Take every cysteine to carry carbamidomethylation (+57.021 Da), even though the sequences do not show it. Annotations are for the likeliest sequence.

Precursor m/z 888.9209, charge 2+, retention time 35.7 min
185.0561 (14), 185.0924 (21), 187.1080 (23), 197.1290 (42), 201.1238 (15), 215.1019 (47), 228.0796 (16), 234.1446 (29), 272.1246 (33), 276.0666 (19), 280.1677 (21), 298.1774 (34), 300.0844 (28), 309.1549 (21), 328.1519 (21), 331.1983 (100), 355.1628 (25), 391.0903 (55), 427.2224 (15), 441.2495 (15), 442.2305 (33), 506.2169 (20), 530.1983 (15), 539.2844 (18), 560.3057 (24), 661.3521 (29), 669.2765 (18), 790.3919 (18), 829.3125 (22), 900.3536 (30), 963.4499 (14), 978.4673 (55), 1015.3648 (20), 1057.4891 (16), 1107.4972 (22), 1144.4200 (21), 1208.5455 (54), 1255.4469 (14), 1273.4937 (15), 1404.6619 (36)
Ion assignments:
185.0924,int(PS)
187.1080,a2+
197.1290,int(PV)
201.1238,int(VT)
215.1019,b2+
234.1446,y2+
272.1246,b3+
280.1677,int(TPV-H2O)
298.1774,int(TPV)
331.1983,y3+
355.1628,b4-H2O+
441.2495,y4-H2O+
442.2305,y4-NH3+
560.3057,y5+
661.3521,y6+
790.3919,y7+
978.4673,y9+
1107.4972,y10+
1208.5455,y11+
1404.6619,y13+
Assignment: VDGTPVTQ(+0.98)GMETTQPSK (99%)
Modified residues: deamidation on Q8
Elemental formula: C73H121N19O30S
Precursor mass error: +1.4 ppm
Matched intensity: 62%
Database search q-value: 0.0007
Observed mass: 1775.827 Da
Residues the ladder does not order: V1-D2, P5-V6, G9-M10, T13-Q14, S16-K17

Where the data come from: Proteolysis was carried out with trypsin. Measured on Q Exactive (HCD).